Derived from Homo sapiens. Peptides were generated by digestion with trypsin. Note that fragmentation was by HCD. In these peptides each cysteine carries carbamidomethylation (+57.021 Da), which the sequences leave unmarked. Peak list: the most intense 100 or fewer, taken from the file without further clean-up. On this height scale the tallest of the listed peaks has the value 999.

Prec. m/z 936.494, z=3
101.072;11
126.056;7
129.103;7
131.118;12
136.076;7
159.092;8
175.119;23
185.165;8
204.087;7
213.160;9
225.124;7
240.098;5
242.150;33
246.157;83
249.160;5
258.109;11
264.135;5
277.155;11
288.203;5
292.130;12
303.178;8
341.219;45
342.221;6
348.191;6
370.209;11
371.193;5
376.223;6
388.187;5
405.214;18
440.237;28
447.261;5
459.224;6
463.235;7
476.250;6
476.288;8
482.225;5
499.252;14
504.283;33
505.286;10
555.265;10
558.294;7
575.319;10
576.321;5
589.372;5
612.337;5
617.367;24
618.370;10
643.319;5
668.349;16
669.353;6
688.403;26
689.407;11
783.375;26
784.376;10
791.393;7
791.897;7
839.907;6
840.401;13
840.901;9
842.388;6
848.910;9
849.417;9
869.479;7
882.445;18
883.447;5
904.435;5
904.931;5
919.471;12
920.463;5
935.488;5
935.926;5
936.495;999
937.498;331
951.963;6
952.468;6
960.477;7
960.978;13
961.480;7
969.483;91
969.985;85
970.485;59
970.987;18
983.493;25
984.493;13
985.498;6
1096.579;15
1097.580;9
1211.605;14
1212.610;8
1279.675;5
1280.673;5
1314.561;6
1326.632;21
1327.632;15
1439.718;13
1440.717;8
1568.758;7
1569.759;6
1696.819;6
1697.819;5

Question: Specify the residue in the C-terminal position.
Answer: R (arginine).

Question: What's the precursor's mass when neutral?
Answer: Applying (m/z − 1.00728) × 3 yields 2806.460 Da.

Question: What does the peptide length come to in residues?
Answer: 23 residues.

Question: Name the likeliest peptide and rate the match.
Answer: {"LEKTKNRLQQELDDLTVDLDHQR": "99%"}

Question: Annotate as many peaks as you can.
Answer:
y1 175.12
y2 303.18
y3 440.24
y4 555.27
y5 668.35
y6 783.38
y7 882.45
y8 983.49
y9 1096.58
y10 1211.61
y11 1326.63
y12 1439.72
y13 1568.76
y14 1696.82
y14++ 848.91
y16++ 969.48
y14-H2O++ 839.91
y14-NH3++ 840.40
y15-NH3++ 904.44
y16-H2O++ 960.48
y16-NH3++ 960.98
b2-H2O 225.12
prec+++ 936.50
internal LQQ 370.21
internal QEL 371.19
internal LQQE 499.25
imm(Q) 101.07
y5 M+1 669.35
y6 M+1 784.38
y14-NH3++ M+1 840.90
y14++ M+1 849.42
y7 M+1 883.45
y15-NH3++ M+1 904.93
y16-NH3++ M+1 961.48
y16++ M+1 969.99
y16++ M+2 970.49
y16++ M+3 970.99
y8 M+1 984.49
y8 M+2 985.50
y9 M+1 1097.58
y10 M+1 1212.61
y11 M+1 1327.63
y12 M+1 1440.72
y13 M+1 1569.76
y14 M+1 1697.82

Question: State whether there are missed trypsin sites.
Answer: The number of missed sites is 3: after K3, K5 and R7.

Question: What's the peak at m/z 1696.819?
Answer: The peak at m/z 1696.819 is assigned to y14, which represents the last 14 residues (QELDDLTVDLDHQR), charge 1+.

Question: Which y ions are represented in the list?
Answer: y1, y2, y3, y4, y5, y6, y7, y8, y9, y10, y11, y12, y13, y14 and y16.

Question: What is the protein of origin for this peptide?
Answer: Myosin-10 (MYH10, P35580), residues 1418 to 1440.